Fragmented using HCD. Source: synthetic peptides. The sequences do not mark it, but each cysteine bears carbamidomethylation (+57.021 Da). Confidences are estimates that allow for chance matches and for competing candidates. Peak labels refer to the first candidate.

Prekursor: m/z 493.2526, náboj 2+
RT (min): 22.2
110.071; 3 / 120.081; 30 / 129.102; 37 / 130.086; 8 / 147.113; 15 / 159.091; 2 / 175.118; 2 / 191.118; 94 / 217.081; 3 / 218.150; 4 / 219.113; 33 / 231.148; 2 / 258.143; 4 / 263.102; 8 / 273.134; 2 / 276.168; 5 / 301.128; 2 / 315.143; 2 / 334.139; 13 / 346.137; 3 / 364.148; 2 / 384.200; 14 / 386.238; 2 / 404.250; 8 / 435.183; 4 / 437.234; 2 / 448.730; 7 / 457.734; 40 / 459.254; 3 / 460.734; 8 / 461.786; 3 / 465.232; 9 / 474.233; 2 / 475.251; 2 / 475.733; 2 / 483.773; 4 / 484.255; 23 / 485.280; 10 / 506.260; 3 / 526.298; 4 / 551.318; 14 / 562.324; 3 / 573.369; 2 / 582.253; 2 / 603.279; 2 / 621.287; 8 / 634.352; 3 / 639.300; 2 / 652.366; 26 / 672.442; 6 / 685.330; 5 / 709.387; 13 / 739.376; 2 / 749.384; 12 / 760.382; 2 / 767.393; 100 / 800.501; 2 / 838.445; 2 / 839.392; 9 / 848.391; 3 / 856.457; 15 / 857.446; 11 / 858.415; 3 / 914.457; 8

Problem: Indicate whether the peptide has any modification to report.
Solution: No reportable modification.

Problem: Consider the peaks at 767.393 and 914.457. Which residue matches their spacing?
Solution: Subtraction gives 147.064, which matches the residue mass of phenylalanine (F) (147.068).

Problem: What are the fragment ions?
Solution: y1 +K at 147.113 | y3 +KE at 404.250 | y4 +F at 551.318 | y5 +T at 652.366 | y6 +D at 767.393 | y6++ at 384.200 | y7 +F at 914.457 | y7++ at 457.734 | b2 +AF at 219.113 | b3 +D at 334.139 | b4 +T at 435.183 | b5 +F at 582.253 | b7 +KE at 839.392 | y1-H2O at 129.102 | y1-NH3 at 130.086 | y2-H2O at 258.143 | y3-H2O at 386.238 | y5-H2O at 634.352 | y6-H2O at 749.384 | y7-H2O++ at 448.730 | a2 at 191.118 | internal DT at 217.081 | internal FD at 263.102 | internal FDT-H2O at 346.137 | internal FDT at 364.148 | internal TFKE at 506.260 | imm. F at 120.081

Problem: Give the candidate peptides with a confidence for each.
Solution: AFDTFKEK
Assignment confidence: 0.99
Another precursor seems to contribute: KFFTSQVK/2 at m/z 492.78, with b2 at 276.168 | y6 at 709.387 | b6 at 739.376 | b7 at 838.445 | y7 at 856.457